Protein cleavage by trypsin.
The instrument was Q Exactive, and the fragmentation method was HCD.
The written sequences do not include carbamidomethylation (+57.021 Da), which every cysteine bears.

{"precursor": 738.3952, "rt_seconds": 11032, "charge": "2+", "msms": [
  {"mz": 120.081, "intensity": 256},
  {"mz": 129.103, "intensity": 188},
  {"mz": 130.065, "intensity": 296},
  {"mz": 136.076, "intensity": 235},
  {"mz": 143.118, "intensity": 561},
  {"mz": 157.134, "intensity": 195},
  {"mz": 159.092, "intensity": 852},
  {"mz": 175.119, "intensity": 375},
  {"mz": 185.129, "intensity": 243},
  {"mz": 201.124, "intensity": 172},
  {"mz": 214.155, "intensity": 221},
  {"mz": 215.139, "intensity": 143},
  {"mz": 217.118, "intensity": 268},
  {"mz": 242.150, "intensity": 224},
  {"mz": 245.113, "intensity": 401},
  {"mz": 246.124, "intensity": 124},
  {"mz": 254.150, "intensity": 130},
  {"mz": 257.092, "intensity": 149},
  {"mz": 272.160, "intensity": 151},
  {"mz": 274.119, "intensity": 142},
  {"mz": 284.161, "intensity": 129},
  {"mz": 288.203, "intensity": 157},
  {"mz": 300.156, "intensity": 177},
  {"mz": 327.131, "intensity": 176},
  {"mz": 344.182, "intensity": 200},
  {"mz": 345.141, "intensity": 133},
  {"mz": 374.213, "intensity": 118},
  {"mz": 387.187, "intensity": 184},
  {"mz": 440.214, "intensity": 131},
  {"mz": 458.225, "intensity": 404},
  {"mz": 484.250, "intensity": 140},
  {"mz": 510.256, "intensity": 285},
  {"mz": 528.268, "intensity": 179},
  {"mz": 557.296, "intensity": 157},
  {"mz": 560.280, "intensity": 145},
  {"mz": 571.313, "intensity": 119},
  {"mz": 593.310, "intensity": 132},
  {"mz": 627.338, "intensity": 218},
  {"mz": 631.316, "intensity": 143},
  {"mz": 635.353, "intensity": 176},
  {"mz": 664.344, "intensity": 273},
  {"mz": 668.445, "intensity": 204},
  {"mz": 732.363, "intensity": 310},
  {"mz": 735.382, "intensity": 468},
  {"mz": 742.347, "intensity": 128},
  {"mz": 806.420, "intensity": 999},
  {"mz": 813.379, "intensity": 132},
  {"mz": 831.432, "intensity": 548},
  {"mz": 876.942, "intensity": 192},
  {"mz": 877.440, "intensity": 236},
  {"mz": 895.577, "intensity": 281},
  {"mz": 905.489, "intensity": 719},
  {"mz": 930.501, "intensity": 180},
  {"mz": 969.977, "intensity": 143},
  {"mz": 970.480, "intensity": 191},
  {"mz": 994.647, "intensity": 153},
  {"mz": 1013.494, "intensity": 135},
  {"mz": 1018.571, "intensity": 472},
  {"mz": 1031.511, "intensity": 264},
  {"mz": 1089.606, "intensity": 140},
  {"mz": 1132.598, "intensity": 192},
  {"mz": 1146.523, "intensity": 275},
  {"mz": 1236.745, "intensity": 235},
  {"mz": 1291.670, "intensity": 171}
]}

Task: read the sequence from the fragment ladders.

The precursor ion (m/z 738.3952, charge 2+) has a neutral mass of 1474.776 Da.

y ladder, read from the C-terminal end, beginning with water plus a proton (19.018):
y1 175.119: +156.101 = R
y ion 593.310: +418.191 = an unassigned stretch
y ion 664.344: +71.034 = A
y ion 735.382: +71.038 = A
y ion 806.420: +71.038 = A
y ion 905.489: +99.069 = V
y ion 1018.571: +113.082 = L/I
y ion 1089.606: +71.035 = A
y ion 1291.670: +202.064 = a gap consistent with A + M, or D + S
Gap from the last y ion to MH+: 184.11 = a gap consistent with A + L/I

The b ions, taken from the N-terminus, build up from a proton (1.007):
b2 185.129: +184.122 = a gap consistent with A + L/I
b3 300.156: +115.027 = D
b4 387.187: +87.031 = S
b5 458.225: +71.038 = A
b6 571.313: +113.088 = L/I

What the steps support is (184.122 Da)DSALVAAA(418.191 Da)R; they leave the rest open. Leu and Ile weigh the same, so both are written L.

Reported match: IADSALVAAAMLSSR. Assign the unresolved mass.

- IA: calculated 184.121, observed 184.122
- MLSS: calculated 418.189, observed 418.191
The peptide's calculated mass is 1474.781 Da.

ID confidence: probable
Peak identities: a2 157.134 | y1 175.119 | b2 185.129 | VAA internal 242.150 | a3 272.160 | b3 300.156 | ADSA internal 345.141 | b4 387.187 | b5-H2O 440.214 | b5 458.225 | b6 571.313 | y5 593.310 | y6 664.344 | y7 735.382 | y8 806.420 | y9 905.489 | y10 1018.571 | y11 1089.606 | y13 1291.670